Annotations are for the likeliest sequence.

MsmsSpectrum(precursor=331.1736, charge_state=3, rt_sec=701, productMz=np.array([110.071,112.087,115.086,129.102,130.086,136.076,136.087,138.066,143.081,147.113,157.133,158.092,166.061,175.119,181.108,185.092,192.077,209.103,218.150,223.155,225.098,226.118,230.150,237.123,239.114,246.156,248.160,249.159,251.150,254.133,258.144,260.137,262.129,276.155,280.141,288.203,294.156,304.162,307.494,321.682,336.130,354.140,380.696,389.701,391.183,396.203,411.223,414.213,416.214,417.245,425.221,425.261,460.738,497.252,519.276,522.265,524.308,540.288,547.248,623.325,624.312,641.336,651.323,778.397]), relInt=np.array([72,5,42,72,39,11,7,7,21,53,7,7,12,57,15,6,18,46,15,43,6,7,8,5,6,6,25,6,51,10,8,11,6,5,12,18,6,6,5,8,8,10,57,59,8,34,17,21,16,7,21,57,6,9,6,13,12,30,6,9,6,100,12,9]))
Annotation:
y1 +R	175.119
y2 +L	288.203
y3 +H	425.261
y4 +D	540.288
y5 +T	641.336
y6 +H	778.397
y6++	389.701
y6+++	260.137
y7++ +A	425.221
y8++ +A	460.738
y8+++	307.494
b2 +AA	143.081
y1-NH3	158.092
y5-H2O	623.325
y5-NH3	624.312
y6-H2O++	380.696
y7-H2O++	416.214
a2	115.086
int AH-CO	181.108
int AH	209.103
int HL-CO	223.155
int HT	239.114
int HL	251.150
int AAH	280.141
int HTD-H2O	336.130
int HTD	354.140
immonium H	110.071
immonium R-NH3	112.087
Top hit: AAAHTDHLR
Probability correct: 0.99
Also possible: none in contention
Molecular formula: C41H66N16O13; Error: -0.6 ppm; Matched intensity: 61%; Source protein: MICOS complex subunit MIC60 (IMMT, Q16891); Position in protein: 487-495; Neutral mass: 990.499 Da; Stretches of unproven order: none

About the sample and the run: The sample was sourced from Homo sapiens. The sample: clinical group: histologically normal; time: adult; material: ovary; extract: SDS-PAGE gel protein fractionation; method: gel fractionation, LTQ Orbitrap Elite; fraction: 10. MS/MS fragmentation: HCD.